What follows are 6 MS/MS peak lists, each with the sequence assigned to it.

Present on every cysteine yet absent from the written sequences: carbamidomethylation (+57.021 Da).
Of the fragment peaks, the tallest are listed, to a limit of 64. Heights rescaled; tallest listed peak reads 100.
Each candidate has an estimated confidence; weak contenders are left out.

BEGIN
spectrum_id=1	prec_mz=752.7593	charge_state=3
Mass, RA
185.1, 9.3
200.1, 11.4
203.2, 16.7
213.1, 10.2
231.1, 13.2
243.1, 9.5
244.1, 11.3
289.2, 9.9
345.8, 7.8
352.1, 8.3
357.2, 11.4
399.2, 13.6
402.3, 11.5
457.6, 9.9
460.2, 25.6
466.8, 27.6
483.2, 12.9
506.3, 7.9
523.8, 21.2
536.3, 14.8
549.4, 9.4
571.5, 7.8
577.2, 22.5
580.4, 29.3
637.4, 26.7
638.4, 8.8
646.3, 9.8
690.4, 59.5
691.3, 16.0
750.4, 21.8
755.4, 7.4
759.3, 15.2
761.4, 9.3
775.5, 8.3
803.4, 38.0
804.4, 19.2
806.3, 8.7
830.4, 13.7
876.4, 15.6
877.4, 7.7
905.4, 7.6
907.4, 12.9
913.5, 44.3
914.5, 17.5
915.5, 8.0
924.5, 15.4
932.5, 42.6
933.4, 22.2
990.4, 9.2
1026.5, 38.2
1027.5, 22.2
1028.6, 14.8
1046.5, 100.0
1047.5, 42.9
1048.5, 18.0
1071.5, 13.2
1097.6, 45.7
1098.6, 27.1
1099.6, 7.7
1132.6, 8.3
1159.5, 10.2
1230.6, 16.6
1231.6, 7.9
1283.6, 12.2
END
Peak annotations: {"1046.5": "b9+", "690.4": "b6+", "1097.6": "y9+", "913.5": "y7+", "1047.5": "b9+ isotope", "932.5": "b8+", "1026.5": "y8+", "803.4": "b7+", "580.4": "b10++", "466.8": "b8++", "1098.6": "y9+ isotope", "637.4": "y5+", "577.2": "b5+", "933.4": "b8+ isotope", "1027.5": "y8+ isotope", "750.4": "y6+", "523.8": "b9++", "804.4": "b7+ isotope", "1230.6": "b11+", "691.3": "b6+ isotope", "876.4": "y15++", "536.3": "y4+", "399.2": "y3+", "402.3": "b7++", "200.1": "y3++", "1159.5": "b10+", "289.2": "b5++", "549.4": "y9++", "638.4": "y5+ isotope", "1231.6": "b11+ isotope", "506.3": "b4+", "345.8": "b6++", "571.5": "b10-H2O++"}
Ranked matches:
1) R(+10.01)PNQALLENIALYLTHMLK(+8.01) (prob. 99%)
Precursor mass error: -0.8 ppm
Taxon: Homo sapiens
Residues whose order the peaks leave open: R1-Q4, M17-K19

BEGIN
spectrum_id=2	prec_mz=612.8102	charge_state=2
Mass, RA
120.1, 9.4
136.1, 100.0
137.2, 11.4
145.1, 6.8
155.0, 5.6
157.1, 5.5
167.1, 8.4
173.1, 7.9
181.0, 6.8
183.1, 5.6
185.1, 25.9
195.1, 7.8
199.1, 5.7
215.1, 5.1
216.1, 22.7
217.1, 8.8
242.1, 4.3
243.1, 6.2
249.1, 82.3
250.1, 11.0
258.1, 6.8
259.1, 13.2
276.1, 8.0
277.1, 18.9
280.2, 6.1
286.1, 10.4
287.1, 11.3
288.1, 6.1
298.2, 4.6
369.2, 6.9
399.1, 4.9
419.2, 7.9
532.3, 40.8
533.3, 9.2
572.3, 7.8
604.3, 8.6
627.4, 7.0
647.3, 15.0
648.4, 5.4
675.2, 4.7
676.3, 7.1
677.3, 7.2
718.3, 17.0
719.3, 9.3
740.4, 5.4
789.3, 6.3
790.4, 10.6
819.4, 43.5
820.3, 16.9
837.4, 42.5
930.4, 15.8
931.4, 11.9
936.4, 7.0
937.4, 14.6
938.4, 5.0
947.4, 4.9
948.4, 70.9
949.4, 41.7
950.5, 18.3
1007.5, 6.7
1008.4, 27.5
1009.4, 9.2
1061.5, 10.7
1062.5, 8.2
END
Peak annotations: {"249.1": "a2+", "948.4": "y8+", "819.4": "y7+", "949.4": "y8+ isotope", "532.3": "y4+", "185.1": "y1+", "277.1": "b2+", "718.3": "y6+", "820.3": "y7+ isotope", "930.4": "y8-H2O+", "647.3": "y5+", "259.1": "b2-H2O+", "1061.5": "y9+", "719.3": "y6+ isotope", "533.3": "y4+ isotope", "167.1": "y1-H2O+", "1062.5": "y9+ isotope", "676.3": "b6-NH3+", "369.2": "y3+", "280.2": "y2-H2O+", "648.4": "y5+ isotope", "675.2": "b6-H2O+", "298.2": "y2+"}
Ranked matches:
1) YLETADYAIR(+10.01) (prob. 99%)
Precursor mass error: -0.3 ppm
Taxon: Homo sapiens
Residues whose order the peaks leave open: none

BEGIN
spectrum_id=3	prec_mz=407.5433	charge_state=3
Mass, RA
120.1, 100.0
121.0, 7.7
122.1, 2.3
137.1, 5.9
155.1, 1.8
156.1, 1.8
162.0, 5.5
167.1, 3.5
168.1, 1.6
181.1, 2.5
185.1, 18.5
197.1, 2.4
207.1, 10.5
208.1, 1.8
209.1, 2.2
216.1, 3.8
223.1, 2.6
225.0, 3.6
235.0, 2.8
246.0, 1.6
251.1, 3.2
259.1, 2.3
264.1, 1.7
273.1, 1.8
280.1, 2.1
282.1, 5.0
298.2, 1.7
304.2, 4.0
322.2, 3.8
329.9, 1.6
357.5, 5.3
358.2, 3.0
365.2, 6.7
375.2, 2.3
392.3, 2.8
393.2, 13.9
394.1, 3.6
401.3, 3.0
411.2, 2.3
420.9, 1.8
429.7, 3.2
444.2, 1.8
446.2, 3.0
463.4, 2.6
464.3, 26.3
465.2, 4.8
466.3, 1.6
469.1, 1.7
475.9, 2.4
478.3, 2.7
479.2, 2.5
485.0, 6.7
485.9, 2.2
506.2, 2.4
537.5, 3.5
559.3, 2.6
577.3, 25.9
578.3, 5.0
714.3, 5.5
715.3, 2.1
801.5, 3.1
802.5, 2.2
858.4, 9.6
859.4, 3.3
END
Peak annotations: {"120.1": "immonium F", "464.3": "y4+", "577.3": "y5+", "185.1": "y1+", "393.2": "y3+", "207.1": "a2+", "858.4": "y8+", "714.3": "y6+", "578.3": "y5+ isotope", "465.2": "y4+ isotope", "304.2": "y2-H2O+", "322.2": "y2+", "394.1": "y3+ isotope", "537.5": "y10++", "167.1": "y1-H2O+", "859.4": "y8+ isotope", "801.5": "y7+", "446.2": "y4-H2O+", "401.3": "y7++", "235.0": "b2+", "375.2": "y3-H2O+", "715.3": "y6+ isotope"}
Ranked matches:
1) FSQGSHLAAHR(+10.01) (prob. 99%)
Precursor mass error: -0.4 ppm
Taxon: Homo sapiens
Residues whose order the peaks leave open: none

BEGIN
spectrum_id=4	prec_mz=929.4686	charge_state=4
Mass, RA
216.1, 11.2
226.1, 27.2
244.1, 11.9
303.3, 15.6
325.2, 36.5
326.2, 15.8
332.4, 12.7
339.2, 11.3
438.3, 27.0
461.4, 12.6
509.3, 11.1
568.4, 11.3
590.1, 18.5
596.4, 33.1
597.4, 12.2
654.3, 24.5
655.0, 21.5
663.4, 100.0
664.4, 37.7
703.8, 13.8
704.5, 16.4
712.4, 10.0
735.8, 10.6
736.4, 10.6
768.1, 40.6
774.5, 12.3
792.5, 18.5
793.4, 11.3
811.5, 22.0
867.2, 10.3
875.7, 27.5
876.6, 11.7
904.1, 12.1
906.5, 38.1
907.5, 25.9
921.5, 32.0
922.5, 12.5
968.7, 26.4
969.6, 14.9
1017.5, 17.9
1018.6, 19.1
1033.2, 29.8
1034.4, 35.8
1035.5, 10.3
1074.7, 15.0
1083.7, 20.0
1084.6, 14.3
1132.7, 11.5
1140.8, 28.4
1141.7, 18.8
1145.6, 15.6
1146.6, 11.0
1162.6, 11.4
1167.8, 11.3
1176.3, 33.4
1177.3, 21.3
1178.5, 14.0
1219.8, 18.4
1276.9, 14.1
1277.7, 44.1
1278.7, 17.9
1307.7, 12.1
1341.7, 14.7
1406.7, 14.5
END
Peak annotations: {"663.4": "y6+", "1277.7": "y11+", "768.1": "b13++", "906.5": "y8+", "664.4": "y6+ isotope", "325.2": "y3+", "1176.3": "b21++", "596.4": "b5+", "921.5": "b8+", "1033.2": "b18++", "1140.8": "b20++", "875.7": "b15++", "438.3": "y4+", "968.7": "b17++", "907.5": "y8+ isotope", "654.3": "b11++", "811.5": "b14++", "1083.7": "b19++", "590.1": "b10++", "792.5": "y7+", "1219.8": "b22++", "1278.7": "y11+ isotope", "1017.5": "y9-NH3+", "303.3": "b2+", "1145.6": "y10-NH3+", "1074.7": "b19-H2O++", "1406.7": "b12+", "703.8": "b12++", "332.4": "y6++", "461.4": "b8++", "922.5": "b8+ isotope", "774.5": "y7-H2O+", "597.4": "b5+ isotope", "1307.7": "b11+", "904.1": "b16++", "1162.6": "y10+", "793.4": "y7+ isotope", "568.4": "a5+", "1146.6": "y10-NH3+ isotope"}
Ranked matches:
1) R(+10.01)K(+8.01)PPVPLDWAEVQSQGEETNASDQQNEPQLGLK(+8.01) (prob. 99%)
Precursor mass error: -1.1 ppm
Taxon: Homo sapiens
Residues whose order the peaks leave open: R1-K2, P3-V5, P6-D8, W9-A10, P28-Q29, G31-K33

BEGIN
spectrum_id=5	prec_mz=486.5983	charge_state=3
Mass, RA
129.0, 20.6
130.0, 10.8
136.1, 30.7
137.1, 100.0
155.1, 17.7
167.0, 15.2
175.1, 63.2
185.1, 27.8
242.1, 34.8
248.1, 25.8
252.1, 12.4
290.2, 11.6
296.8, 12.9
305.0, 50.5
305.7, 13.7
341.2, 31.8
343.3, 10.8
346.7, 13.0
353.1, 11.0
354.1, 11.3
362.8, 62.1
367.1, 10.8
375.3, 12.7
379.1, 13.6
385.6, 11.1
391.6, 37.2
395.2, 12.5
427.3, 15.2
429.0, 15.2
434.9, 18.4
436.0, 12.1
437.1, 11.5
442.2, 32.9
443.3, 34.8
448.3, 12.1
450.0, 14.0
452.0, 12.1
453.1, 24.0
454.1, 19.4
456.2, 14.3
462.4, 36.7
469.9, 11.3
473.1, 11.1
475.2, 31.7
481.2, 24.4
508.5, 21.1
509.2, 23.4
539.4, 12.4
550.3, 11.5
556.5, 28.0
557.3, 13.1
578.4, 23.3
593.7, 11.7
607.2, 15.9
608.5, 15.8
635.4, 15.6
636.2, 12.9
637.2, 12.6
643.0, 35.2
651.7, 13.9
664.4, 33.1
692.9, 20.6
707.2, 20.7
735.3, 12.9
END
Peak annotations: {"242.1": "y2+", "442.2": "y4+", "341.2": "y3+", "185.1": "y1+", "248.1": "b2-H2O+", "379.1": "b3+", "343.3": "y6++"}
Ranked matches:
1) EK(+8.01)LK(+8.01)EEENTVGR(+10.01) (prob. 99%)
Precursor mass error: -0.1 ppm
Taxon: Homo sapiens
Residues whose order the peaks leave open: E1-L3, K4-E6, E7-N8

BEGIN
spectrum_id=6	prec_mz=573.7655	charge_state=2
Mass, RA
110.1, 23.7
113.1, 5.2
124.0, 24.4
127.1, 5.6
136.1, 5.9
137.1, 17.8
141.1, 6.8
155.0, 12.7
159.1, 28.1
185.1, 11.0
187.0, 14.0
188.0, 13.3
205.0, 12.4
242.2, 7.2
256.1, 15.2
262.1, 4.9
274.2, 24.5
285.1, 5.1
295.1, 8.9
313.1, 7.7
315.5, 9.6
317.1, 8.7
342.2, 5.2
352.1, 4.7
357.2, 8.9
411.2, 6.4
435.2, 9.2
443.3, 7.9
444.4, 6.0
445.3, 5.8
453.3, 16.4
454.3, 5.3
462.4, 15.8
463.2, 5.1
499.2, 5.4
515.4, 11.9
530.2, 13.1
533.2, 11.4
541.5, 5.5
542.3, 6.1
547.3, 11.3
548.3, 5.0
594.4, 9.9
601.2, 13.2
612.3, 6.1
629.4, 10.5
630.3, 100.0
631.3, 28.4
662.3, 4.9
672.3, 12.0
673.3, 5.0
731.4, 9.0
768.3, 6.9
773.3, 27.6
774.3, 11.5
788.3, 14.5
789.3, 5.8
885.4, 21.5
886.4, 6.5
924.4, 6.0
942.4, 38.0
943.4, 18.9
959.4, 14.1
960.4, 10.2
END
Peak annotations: {"630.3": "y6+", "942.4": "y10+", "631.3": "y6+ isotope", "885.4": "y9+", "943.4": "y10+ isotope", "462.4": "y4+", "788.3": "y8+", "187.0": "b2-H2O+", "205.0": "b2+", "533.2": "y5+", "185.1": "y1+", "731.4": "y7+", "443.3": "y9++", "242.2": "y2+", "886.4": "y9+ isotope", "612.3": "y6-H2O+", "924.4": "y10-H2O+", "136.1": "immonium Y", "789.3": "y8+ isotope", "499.2": "b6-H2O+", "463.2": "y4+ isotope", "262.1": "b3+"}
Ranked matches:
1) GM(+15.99)GPGTPAGYGR(+10.01) (prob. 99%)
Precursor mass error: +0.1 ppm
Taxon: Homo sapiens
Residues whose order the peaks leave open: G1-M2, G9-Y10

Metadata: Sample organism: Homo sapiens. Acquisition was done on Orbitrap Fusion. Fragments were measured at unit resolution, so match them within 0.5 m/z.